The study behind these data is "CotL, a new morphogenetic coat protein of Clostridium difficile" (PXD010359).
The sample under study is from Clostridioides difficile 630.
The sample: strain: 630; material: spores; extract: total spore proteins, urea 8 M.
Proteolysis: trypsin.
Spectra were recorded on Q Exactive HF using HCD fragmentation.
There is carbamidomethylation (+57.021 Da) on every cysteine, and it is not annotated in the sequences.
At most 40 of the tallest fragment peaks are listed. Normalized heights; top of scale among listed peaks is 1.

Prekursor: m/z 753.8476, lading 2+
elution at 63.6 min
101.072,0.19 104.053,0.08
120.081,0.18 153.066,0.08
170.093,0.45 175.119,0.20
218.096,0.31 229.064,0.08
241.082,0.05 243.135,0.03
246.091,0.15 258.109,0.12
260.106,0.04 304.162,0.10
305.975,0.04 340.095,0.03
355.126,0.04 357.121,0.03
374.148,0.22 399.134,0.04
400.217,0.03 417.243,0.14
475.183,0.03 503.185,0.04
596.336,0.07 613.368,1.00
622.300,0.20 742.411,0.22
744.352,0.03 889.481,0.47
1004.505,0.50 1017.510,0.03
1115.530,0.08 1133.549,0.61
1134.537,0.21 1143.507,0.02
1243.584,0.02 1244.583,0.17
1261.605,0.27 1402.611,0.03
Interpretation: NMQEDFEPVLER
Estimated confidence: firm
Mods: none
Chemical formula: C64H99N17O23S
Bonds covered: 9 of 11
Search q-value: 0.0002
Precursor neutral mass: 1505.681 Da
Fragment annotation:
immonium Q: 101.072
immonium M: 104.053
immonium F: 120.081
y1: 175.119
a2: 218.096
b2-NH3: 229.064
int. LE: 243.135
b2: 246.091
int. QE: 258.109
int. MQ: 260.106
y2: 304.162
b3-NH3: 357.121
b3: 374.148
y3-NH3: 400.217
y3: 417.243
y5-NH3: 596.336
y5: 613.368
y10-H2O++: 622.300
y6: 742.411
y7: 889.481
y8: 1004.505
y9-H2O: 1115.530
y9: 1133.549
y10-NH3: 1244.583
y10: 1261.605